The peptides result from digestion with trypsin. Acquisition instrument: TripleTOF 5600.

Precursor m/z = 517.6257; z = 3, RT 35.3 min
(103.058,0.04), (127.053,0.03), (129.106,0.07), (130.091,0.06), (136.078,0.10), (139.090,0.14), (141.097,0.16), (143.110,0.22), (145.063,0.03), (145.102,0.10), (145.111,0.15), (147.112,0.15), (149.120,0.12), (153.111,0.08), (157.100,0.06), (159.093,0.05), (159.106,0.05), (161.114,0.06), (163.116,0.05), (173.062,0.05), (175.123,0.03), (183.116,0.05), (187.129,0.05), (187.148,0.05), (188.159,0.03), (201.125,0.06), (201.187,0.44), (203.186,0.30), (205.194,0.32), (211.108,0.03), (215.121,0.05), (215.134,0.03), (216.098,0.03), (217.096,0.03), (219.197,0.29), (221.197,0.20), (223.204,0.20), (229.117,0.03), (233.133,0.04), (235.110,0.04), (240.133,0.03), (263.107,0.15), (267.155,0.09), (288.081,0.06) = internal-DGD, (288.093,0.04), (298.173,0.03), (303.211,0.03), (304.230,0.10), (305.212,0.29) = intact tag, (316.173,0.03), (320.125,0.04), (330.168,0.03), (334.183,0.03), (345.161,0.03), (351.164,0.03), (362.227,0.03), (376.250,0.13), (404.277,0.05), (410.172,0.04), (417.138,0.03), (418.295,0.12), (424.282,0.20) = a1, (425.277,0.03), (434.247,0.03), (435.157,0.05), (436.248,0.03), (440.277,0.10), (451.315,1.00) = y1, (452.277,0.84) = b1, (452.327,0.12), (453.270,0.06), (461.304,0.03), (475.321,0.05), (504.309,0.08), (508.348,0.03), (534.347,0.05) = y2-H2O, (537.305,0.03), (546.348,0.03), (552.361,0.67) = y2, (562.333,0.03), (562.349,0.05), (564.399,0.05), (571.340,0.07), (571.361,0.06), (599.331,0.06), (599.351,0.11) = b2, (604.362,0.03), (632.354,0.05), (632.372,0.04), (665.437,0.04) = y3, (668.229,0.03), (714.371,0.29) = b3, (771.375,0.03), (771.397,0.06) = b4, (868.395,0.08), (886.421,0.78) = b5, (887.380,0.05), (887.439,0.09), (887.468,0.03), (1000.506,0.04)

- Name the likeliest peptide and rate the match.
  [iTRAQ8plex]-FFDGDLTK[iTRAQ8plex] (near certain)

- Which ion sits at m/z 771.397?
  m/z 771.397 represents b4, namely the first 4 residues (FFDG), charge 1+.

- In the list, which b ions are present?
  b1, b2, b3, b4 and b5.